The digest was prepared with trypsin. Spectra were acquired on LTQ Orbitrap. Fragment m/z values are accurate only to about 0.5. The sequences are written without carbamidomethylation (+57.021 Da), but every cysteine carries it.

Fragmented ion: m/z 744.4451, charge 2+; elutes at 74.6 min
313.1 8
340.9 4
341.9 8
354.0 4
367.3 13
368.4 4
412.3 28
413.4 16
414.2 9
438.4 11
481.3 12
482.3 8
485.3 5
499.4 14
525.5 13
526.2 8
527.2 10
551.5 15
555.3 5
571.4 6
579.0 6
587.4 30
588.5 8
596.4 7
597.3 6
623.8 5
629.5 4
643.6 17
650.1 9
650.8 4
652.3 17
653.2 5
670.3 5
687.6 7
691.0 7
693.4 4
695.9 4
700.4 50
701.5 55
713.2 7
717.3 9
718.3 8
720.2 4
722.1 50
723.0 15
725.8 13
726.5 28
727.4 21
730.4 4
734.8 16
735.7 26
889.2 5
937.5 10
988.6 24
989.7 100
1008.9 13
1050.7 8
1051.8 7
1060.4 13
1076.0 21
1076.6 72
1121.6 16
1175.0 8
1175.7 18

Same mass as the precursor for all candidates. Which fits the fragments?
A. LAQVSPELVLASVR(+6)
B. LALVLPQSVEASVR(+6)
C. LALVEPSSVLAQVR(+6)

A - LAQVSPELVLASVR(+6).

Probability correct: 0.99
Fragment assignments:
y3	367.3
y4	438.4
y5	551.5
y9	989.7
y10	1076.6
y11	1175.7
b4	412.3
b5	499.4
b6	596.4
b9	937.5
b10	1050.7
b11	1121.6
y12-H2O^2	643.6
b5-H2O	481.3
precursor-H2O^2	735.7
y3 M+1	368.4
b10 M+1	1051.8